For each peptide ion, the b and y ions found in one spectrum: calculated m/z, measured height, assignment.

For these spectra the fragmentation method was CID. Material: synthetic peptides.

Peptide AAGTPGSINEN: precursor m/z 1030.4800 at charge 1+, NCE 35
[576.262:3] y5
[655.341:4] b8
[730.337:100] y7
[769.384:4] b9
[831.384:6] y8
[888.406:11] y9
[898.427:14] b10

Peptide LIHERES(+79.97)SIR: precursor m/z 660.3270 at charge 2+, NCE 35
[227.175:5] b2
[288.203:8] y2
[325.193:3] b5^2
[336.142:1] y5^2
[364.234:11] b3
[375.235:38] y3
[389.714:1] b6^2
[414.192:3] y6^2
[473.213:4] b7^2
[493.277:23] b4
[516.729:4] b8^2
[542.233:27] y4
[547.243:100] y8^2
[573.271:14] b9^2
[603.785:39] y9^2
[649.378:31] b5
[671.276:2] y5
[778.421:30] b6
[827.377:20] y6
[945.419:7] b7
[956.420:11] y7
[1032.451:2] b8
[1093.479:8] y8
[1145.535:12] b9

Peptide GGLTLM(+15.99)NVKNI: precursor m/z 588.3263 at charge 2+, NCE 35
[228.134:6] b3
[246.145:31] y2
[329.182:9] b4
[374.240:59] y3
[424.239:11] y7^2
[442.266:7] b5
[465.758:20] b9^2
[473.308:19] y4
[474.763:15] y8^2
[522.779:100] b10^2
[531.305:28] y9^2
[559.816:2] y10^2
[703.344:19] b7
[734.387:22] y6
[802.413:63] b8
[847.471:11] y7
[930.508:65] b9
[948.518:11] y8
[1044.551:17] b10

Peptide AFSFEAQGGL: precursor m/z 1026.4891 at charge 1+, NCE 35
[374.203:11] y4
[445.241:20] y5
[453.213:3] b4
[574.283:12] y6
[582.256:15] b5
[653.293:36] b6
[721.352:17] y7
[781.352:99] b7
[808.384:29] y8
[838.373:58] b8
[895.394:100] b9
[955.452:4] y9

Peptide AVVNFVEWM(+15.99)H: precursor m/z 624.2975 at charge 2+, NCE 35
[270.181:9] b3
[303.112:7] y2
[384.224:8] b4
[432.689:17] y6^2
[489.191:60] y3
[489.711:17] y7^2
[531.293:56] b5
[539.245:99] y8^2
[588.779:10] y9^2
[618.234:3] y4
[630.361:4] b6
[717.302:100] y5
[759.404:28] b7
[864.371:45] y6
[945.483:6] b8
[978.414:63] y7
[1077.482:28] y8
[1092.518:5] b9

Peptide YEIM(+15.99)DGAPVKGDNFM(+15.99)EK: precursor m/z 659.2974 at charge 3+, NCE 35
[293.113:19] b2
[406.197:3] b3
[492.726:4] y8^2
[553.233:2] b4
[590.787:17] y10^2
[626.306:3] y11^2
[646.795:1] b12^2
[668.260:1] b5
[684.302:3] y5
[712.330:15] y13^2
[785.847:33] y14^2
[796.318:3] b7
[842.389:100] y15^2
[856.351:6] y7
[906.911:12] y16^2
[984.445:1] y8
[992.439:2] b9

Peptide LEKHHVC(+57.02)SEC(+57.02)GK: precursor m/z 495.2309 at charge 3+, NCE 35
[147.113:2] y1
[186.118:2] b3^2
[204.134:3] y2
[243.134:13] b2
[247.107:1] y4^2
[323.177:4] b5^2
[364.165:15] y3
[370.639:2] y6^2
[371.229:4] b3
[372.711:23] b6^2
[420.173:14] y7^2
[452.727:15] b7^2
[488.702:100] y8^2
[508.288:5] b4
[557.232:66] y9^2
[560.764:12] b9^2
[580.240:18] y5
[621.279:87] y10^2
[640.779:4] b10^2
[645.347:6] b5
[669.290:12] b11^2
[685.801:30] y11^2
[740.270:30] y6
[744.415:3] b6
[839.339:9] y7
[904.446:1] b7
[976.398:6] y8
[1120.520:1] b9

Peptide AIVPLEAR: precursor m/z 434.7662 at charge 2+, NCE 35
[175.119:28] y1
[185.128:26] b2
[244.645:2] y4^2
[284.197:44] b3
[293.171:19] y5^2
[342.706:45] y6^2
[399.248:9] y7^2
[585.336:100] y5
[623.376:15] b6
[684.404:24] y6
[694.413:3] b7

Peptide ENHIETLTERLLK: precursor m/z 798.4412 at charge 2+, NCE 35
[260.197:4] y2
[362.667:2] b6^2
[373.281:5] y3
[380.240:2] y6^2
[381.152:28] b3
[419.209:5] b7^2
[494.236:17] b4
[529.382:28] y4
[534.254:2] b9^2
[551.827:3] y9^2
[608.369:7] y10^2
[612.304:22] b10^2
[623.278:21] b5
[658.425:13] y5
[668.846:44] b11^2
[676.898:73] y11^2
[724.326:11] b6
[725.388:100] b12^2
[733.920:68] y12^2
[759.472:37] y6
[837.410:8] b7
[872.556:18] y7
[938.458:4] b8
[973.604:52] y8
[1067.500:8] b9
[1102.647:82] y9
[1215.731:26] y10
[1223.601:6] b10
[1336.686:9] b11
[1352.790:3] y11
[1449.770:11] b12

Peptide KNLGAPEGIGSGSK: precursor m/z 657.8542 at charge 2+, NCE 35
[234.145:1] y2
[243.145:5] b2
[291.166:2] y3
[356.229:9] b3
[378.198:4] y4
[413.251:2] b4
[416.214:1] y9^2
[435.220:13] y5
[484.288:28] b5
[541.285:1] b12^2
[548.304:2] y6
[584.801:1] b13^2
[593.807:3] y13^2
[605.325:19] y7
[710.383:9] b7
[734.368:2] y8
[767.405:1] b8
[831.421:100] y9
[880.489:10] b9
[902.458:11] y10
[937.510:3] b10
[959.479:46] y11
[1024.542:2] b11
[1072.563:24] y12
[1081.564:1] b12
[1168.596:4] b13
[1186.606:37] y13

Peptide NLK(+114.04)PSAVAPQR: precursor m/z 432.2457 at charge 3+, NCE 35
[175.119:2] y1
[200.619:26] y3^2
[228.134:13] b2
[235.640:6] b3^2
[236.137:13] y4^2
[285.672:9] y5^2
[303.178:4] y2
[321.190:2] y6^2
[327.682:2] b5^2
[363.201:12] b6^2
[400.230:100] y3
[413.233:94] y8^2
[448.253:42] b8^2
[470.272:15] b3
[471.267:41] y4
[496.780:2] b9^2
[534.301:40] y9^2
[560.809:1] b10^2
[570.336:7] y5
[590.844:12] y10^2
[725.394:6] b6
[824.462:5] b7
[825.458:3] y8
[895.500:2] b8